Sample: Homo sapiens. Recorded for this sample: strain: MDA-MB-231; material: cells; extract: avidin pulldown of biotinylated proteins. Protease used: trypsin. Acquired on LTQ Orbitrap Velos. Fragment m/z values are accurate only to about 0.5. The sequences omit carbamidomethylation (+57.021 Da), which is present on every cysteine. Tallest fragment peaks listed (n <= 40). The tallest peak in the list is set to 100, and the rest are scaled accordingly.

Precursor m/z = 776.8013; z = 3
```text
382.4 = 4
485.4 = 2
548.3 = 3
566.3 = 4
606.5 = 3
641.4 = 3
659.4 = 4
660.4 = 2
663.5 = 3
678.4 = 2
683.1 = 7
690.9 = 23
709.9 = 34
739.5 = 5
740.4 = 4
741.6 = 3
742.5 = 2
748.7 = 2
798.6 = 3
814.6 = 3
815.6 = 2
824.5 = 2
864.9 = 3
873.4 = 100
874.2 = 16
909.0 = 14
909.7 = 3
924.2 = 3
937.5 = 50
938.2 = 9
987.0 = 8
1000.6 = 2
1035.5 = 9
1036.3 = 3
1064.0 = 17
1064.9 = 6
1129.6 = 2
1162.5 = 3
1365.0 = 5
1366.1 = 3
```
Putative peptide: TTGPVGAPGLLPLDQLSLIKPIK
Match confidence: 99%
Mods: none | Mass error: -0.3 ppm | Cleavages seen: 10 of 22 | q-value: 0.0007 | Protein match: Transcriptional-regulating factor 1 (TRERF1, Q96PN7) | Residues: 1135-1157 | Species: Homo sapiens | Stretches of unproven order: P4-V5, G9-L10, P12-L16, S17-I19, K20-K23
Peaks accounted for: 873.4 y16++, 937.5 y18++, 690.9 y20+++, 1064.0 y21++, 909.0 y17++, 1035.5 y20++ or b21++, 987.0 y19++ or b20++, 683.1 y12++, 1365.0 y12, 739.5 y13++, 566.3 b7-H2O, 1366.1 y12 iso1, 798.6 y7, 663.5 b8-H2O, 485.4 y4, 824.5 y15++